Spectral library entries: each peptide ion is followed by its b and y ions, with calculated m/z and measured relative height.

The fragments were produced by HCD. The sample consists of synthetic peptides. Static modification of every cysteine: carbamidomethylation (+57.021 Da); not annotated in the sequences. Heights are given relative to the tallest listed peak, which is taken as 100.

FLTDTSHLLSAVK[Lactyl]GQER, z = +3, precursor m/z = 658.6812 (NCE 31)
(175.119, 42) <y1>
(245.124, 14) <y4++>
(261.160, 63) <b2>
(304.162, 6) <y2>
(345.182, 17) <y5++>
(362.207, 8) <b3>
(394.717, 7) <y6++>
(401.690, 5) <b7++>
(432.220, 10) <y3>
(473.751, 2) <y8++>
(477.234, 3) <b4>
(489.242, 100) <y4>
(514.774, 1) <b9++>
(530.293, 4) <y9++>
(643.343, 1) <b12++>
(689.358, 62) <y5>
(698.881, 1) <y12++>
(749.405, 15) <y13++>
(788.426, 32) <y6>
(802.373, 1) <b7>
(806.918, 11) <y14++>
(857.442, 73) <y15++>
(859.463, 33) <y7>
(900.462, 1) <b16++>
(913.984, 3) <y16++>
(915.457, 11) <b8>
(946.495, 54) <y8>
(1028.541, 6) <b9>
(1059.579, 64) <y9>
(1115.573, 7) <b10>
(1172.663, 33) <y10>
(1186.610, 4) <b11>
(1285.679, 3) <b12>
(1309.722, 11) <y11>
(1497.802, 1) <y13>

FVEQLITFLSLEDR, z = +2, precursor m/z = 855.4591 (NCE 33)
(175.119, 58) <y1>
(247.144, 25) <b2>
(290.146, 12) <y2>
(376.187, 7) <b3>
(419.188, 11) <y3>
(504.245, 14) <b4>
(532.273, 6) <y4>
(617.329, 11) <b5>
(619.305, 24) <y5>
(732.389, 19) <y6>
(732.391, 19) <y12++>
(879.457, 34) <y7>
(980.505, 100) <y8>
(1093.589, 85) <y9>
(1206.673, 33) <y10>
(1334.731, 16) <y11>
(1463.774, 19) <y12>

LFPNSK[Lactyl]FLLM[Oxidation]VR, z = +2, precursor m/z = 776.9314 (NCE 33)
(175.119, 2) <y1>
(261.160, 100) <b2>
(358.213, 10) <b3>
(421.223, 1) <y3>
(472.255, 1) <b4>
(759.404, 13) <b6>
(1292.703, 15) <y10>
(1439.771, 2) <y11>

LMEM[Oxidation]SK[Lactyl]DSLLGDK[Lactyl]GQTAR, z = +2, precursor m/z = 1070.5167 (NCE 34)
(175.119, 23) <y1>
(245.132, 13) <b2>
(246.156, 8) <y2>
(347.204, 11) <y3>
(374.174, 7) <b3>
(532.284, 27) <y5>
(732.400, 50) <y6>
(808.358, 6) <b6>
(847.427, 14) <y7>
(904.448, 100) <y8>
(1017.532, 67) <y9>
(1130.616, 15) <y10>
(1217.648, 47) <y11>
(1332.675, 53) <y12>
(1532.792, 10) <y13>
(1619.823, 19) <y14>

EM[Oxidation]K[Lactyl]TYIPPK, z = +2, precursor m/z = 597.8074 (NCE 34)
(147.113, 11) <y1>
(244.166, 48) <y2>
(277.085, 2) <b2>
(341.218, 100) <y3>
(454.302, 3) <y4>
(477.201, 1) <b3>
(578.249, 1) <b4>
(617.366, 1) <y5>
(718.413, 7) <y6>
(741.312, 1) <b5>
(854.396, 1) <b6>
(918.529, 7) <y7>